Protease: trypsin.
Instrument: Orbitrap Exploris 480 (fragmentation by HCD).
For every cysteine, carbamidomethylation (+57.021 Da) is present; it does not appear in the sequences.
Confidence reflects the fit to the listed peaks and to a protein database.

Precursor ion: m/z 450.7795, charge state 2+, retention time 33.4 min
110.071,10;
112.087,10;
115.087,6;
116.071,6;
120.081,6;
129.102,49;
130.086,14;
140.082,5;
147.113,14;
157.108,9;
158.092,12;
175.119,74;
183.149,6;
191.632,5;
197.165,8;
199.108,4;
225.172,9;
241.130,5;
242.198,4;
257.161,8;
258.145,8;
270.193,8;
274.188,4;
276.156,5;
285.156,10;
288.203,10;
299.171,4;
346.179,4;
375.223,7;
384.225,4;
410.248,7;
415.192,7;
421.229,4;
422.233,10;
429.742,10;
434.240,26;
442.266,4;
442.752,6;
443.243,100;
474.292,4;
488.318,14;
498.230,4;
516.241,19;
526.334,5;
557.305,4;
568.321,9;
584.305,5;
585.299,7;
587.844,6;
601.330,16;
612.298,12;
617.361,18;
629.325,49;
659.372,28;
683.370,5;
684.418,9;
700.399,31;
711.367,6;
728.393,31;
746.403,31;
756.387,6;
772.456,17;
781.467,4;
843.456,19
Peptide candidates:
1. KIGQVVEK	highly likely
Mods: none
Molecular formula: C40H73N11O12
Error: +0.5 ppm
Intensity explained: 18%
Measured neutral mass: 899.544 Da
Ions assigned: 129.102 y1-H2O+ | 130.086 y1-NH3+ | 147.113 y1+ | 258.145 y2-H2O+ | 276.156 y2+ | 375.223 y3+ | 442.266 parent-NH3++ | 474.292 y4+ | 526.334 b5+ | 659.372 y6+ | 772.456 y7+
Another precursor seems to contribute: REETLVR/2 at m/z 451.76, with 175.119 y1+ | 274.188 y2+ | 415.192 b3+ | 488.318 y4+ | 516.241 b4+ | 617.361 y5+ | 629.325 b5+ | 728.393 b6+ | 746.403 y6+